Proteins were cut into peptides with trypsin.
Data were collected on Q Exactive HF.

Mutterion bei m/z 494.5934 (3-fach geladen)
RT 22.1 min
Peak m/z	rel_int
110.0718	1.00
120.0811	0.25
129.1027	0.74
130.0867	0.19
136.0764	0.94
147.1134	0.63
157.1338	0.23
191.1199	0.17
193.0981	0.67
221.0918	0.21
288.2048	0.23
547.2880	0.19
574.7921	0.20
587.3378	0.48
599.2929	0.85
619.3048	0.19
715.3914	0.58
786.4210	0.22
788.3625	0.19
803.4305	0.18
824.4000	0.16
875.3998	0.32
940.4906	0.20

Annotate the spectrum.
147.11: y1
587.34: y5
715.39: y7
786.42: y8
940.49: y10
574.79: y12++
221.09: b2
599.29: b6
824.40: b9
129.10: y1-H2O
130.09: y1-NH3
193.10: a2
110.07: immonium H
120.08: immonium F
136.08: immonium Y

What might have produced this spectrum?
  GYIHAGPAGAGHFVK, firm

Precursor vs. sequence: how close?
m/z calculated: 494.5931. Resulting error: +0.6 ppm.

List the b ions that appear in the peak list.
b2, b6 and b9.

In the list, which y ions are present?
y1, y5, y7, y8, y10 and y12.

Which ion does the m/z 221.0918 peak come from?
The peak at m/z 221.0918 is the ion b2, which here means the first 2 residues (GY), charge 1+.